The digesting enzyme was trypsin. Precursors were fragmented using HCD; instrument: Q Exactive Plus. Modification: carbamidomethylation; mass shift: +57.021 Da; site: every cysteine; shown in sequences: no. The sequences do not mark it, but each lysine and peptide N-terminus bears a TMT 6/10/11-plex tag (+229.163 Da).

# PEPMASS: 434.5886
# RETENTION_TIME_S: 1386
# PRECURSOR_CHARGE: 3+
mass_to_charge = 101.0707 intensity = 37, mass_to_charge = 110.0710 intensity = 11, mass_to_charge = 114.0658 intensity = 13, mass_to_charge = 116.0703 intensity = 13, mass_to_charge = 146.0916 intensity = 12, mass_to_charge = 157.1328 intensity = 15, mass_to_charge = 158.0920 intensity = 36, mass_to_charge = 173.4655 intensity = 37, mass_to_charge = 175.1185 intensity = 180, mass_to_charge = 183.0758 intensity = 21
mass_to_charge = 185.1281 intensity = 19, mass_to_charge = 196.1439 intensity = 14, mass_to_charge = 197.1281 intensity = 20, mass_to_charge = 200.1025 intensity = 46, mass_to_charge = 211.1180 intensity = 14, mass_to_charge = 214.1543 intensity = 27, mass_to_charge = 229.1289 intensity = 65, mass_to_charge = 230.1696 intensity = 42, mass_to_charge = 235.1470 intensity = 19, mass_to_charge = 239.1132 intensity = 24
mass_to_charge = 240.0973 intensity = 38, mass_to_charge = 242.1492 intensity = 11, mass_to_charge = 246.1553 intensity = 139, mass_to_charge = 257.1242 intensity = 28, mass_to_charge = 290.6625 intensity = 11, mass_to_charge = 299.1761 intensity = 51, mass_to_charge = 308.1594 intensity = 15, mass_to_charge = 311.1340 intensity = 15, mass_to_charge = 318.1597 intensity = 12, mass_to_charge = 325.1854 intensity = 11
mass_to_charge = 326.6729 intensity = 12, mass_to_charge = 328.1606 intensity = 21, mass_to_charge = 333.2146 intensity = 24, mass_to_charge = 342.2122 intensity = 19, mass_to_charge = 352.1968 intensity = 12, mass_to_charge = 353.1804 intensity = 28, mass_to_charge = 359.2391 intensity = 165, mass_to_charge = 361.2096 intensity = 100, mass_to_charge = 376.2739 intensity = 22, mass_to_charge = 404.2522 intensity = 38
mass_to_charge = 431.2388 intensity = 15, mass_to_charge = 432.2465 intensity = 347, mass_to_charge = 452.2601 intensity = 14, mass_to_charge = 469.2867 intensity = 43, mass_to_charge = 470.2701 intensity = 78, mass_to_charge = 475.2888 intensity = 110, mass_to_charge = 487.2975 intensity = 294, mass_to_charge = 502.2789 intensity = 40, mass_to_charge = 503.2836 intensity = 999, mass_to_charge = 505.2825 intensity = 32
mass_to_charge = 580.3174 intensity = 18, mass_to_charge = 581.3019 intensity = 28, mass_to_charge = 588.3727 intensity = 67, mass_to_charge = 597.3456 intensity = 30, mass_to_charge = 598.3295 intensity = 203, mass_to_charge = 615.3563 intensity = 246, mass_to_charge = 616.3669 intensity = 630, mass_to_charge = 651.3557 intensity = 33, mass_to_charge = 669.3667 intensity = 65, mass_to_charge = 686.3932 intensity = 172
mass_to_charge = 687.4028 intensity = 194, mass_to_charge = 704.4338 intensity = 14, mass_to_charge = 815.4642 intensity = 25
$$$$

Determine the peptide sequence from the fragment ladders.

For the precursor at m/z 434.5886 in charge state 3+, the neutral mass is 1300.744 Da.

y ladder, read from the C-terminal end, beginning with water plus a proton (19.018):
y1 175.1185: +156.1007 = R
y2 246.1553: +71.0368 = A
y3 359.2391: +113.0838 = L/I
y4 487.2975: +128.0584 = Q
y5 615.3563: +128.0588 = Q
y6 686.3932: +71.0369 = A
The last y ion falls 615.36 short of MH+, which corresponds to an unread stretch

The b ions, taken from the N-terminus, build up from a proton (1.007):
b1 361.2096: +360.2023 = M with the terminal +229.16
b2 432.2465: +71.0369 = A
b3 503.2836: +71.0371 = A
b4 616.3669: +113.0833 = L/I
b5 687.4028: +71.0359 = A
b6 815.4642: +128.0614 = Q

Spectrum assigned to MAALAQQIAR (calc. 1300.749 Da). The mass differences alone cannot distinguish L from I.

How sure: 0.99
Labelled peaks:
- 503.2836: b3
- 616.3669: b4
- 432.2465: b2
- 487.2975: y4
- 615.3563: y5
- 598.3295: y5-NH3
- 687.4028: b5
- 175.1185: y1
- 686.3932: y6
- 359.2391: y3
- 246.1553: y2
- 475.2888: a3
- 361.2096: b1
- 470.2701: y4-NH3
- 588.3727: a4
- 669.3667: y6-NH3
- 229.1289: y2-NH3
- 200.1025: internal AQ
- 469.2867: y4-H2O
- 230.1696: intact tag
- 404.2522: a2
- 101.0707: imm Q
- 158.0920: y1-NH3
- 257.1242: internal QQ
- 214.1543: internal QI-CO
- 815.4642: b6
- 333.2146: a1
- 328.1606: internal AQQ
- 342.2122: y3-NH3
- 185.1281: internal AL
- 157.1328: internal AL-CO
- 242.1492: internal QI